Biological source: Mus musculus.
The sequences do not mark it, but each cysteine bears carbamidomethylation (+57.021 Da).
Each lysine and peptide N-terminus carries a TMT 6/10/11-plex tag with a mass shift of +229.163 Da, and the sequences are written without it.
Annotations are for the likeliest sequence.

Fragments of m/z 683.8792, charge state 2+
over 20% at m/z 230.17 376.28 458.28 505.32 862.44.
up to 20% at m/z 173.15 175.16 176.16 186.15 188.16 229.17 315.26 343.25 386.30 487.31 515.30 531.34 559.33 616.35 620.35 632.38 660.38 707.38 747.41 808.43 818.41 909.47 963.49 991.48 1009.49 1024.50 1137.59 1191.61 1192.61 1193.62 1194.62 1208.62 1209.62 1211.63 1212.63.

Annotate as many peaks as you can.
y1 +K (376.28), y2 +E (505.32), y3 +D (620.35), y4 +S (707.38), y5 +T (808.43), y6 +T (909.47), y7 +N(deam) (1024.50), b1 +I (343.25), b2 +N(deam) (458.28), b3 +T (559.33), b4 +T (660.38), b5 +S (747.41), b6 +D (862.44), b7 +E (991.48), y2-H2O (487.31), a1 (315.26), a3 (531.34), a4 (632.38), a7 (963.49), cleaved tag (230.17)

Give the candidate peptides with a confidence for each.
IN(deam)TTSDEK - 99%